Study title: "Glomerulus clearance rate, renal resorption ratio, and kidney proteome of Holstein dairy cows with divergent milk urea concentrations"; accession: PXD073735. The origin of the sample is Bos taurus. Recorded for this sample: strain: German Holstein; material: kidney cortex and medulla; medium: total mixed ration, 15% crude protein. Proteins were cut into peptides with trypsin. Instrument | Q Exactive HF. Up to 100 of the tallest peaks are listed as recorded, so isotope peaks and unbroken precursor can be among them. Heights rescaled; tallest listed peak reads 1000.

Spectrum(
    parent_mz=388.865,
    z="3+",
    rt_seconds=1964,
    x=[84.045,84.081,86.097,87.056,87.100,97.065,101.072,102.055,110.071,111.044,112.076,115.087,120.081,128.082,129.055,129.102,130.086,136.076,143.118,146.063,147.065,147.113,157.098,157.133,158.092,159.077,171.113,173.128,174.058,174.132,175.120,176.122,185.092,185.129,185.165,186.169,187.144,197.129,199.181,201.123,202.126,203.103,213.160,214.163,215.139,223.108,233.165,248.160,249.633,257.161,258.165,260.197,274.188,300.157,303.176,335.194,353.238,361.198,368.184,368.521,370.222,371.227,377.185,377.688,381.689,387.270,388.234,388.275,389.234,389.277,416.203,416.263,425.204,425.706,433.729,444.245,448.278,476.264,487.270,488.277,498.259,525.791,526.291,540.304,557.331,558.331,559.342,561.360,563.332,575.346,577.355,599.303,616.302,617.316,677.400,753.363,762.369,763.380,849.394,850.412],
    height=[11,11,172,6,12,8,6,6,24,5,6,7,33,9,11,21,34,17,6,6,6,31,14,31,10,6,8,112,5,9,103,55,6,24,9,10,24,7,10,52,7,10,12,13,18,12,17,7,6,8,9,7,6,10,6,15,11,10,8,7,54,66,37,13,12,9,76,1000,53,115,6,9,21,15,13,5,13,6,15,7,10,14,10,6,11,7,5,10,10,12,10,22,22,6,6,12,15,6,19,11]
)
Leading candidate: TTLSYTHWR, very high
Modified residues: none; Bonds covered: 7 of 8; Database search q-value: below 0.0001; Measured neutral mass: 1163.573 Da; Order taken from the database: none
Ions assigned:
86.097,imm. L/I
87.100,imm. L/I isotope
110.071,imm. H
136.076,imm. Y
158.092,y1-NH3
175.120,y1
185.092,b2-H2O
203.103,b2
249.633,y3 2+
300.157,y4 2+
361.198,y2
381.689,y5 2+
416.203,y6-H2O 2+
425.204,y6 2+
425.706,y6 2+ isotope
498.259,y3
599.303,y4
762.369,y5
849.394,y6